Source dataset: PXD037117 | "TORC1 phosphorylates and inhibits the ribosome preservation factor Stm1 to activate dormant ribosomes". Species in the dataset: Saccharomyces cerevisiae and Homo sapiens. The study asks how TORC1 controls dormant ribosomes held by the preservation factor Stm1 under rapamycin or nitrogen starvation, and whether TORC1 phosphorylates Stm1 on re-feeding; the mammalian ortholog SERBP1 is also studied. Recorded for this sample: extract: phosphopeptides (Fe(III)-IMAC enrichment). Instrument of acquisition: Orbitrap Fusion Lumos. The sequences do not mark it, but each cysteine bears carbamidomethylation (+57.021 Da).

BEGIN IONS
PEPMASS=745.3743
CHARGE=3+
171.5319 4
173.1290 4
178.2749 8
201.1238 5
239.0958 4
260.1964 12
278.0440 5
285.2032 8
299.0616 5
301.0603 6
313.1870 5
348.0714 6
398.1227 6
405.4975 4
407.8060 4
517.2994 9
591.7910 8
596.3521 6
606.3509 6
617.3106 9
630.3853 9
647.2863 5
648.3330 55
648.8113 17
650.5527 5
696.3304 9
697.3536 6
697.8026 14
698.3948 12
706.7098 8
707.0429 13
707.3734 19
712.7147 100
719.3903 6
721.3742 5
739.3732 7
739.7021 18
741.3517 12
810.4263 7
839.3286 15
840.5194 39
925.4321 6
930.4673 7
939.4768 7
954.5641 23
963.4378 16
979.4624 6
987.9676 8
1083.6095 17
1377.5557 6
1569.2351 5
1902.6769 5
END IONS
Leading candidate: RKS[+79.9663]EEEPSKENPILQELK, 99%
PTMs: phosphorylation on S3
Formula: C92H157N26O36P
Theoretical neutral mass: 2233.0991 Da
Explained intensity: 59%
Measured neutral mass: 2233.101 Da
Stretches of unproven order: R1-K2, S3-E6, P7-S8, P12-I13, Q15-E16, L17-K18
Labelled peaks: 260.1964 y2, 285.2032 b2, 313.1870 int PSK, 517.2994 y4, 591.7910 b10-H3PO4^2, 606.3509 y10^2, 630.3853 y5, 648.8113 b11-H3PO4^2, 697.8026 b11^2, 698.3948 y12^2, 712.7147 precursor-H3PO4^3, 739.3732 precursor-H2O^3, 739.7021 precursor-NH3^3, 741.3517 b6-H3PO4, 810.4263 b14-H3PO4^2, 839.3286 b6, 840.5194 y7, 925.4321 b8-H3PO4, 954.5641 y8, 979.4624 b16-NH3^2, 987.9676 b16^2, 1083.6095 y9, 1377.5557 b11-NH3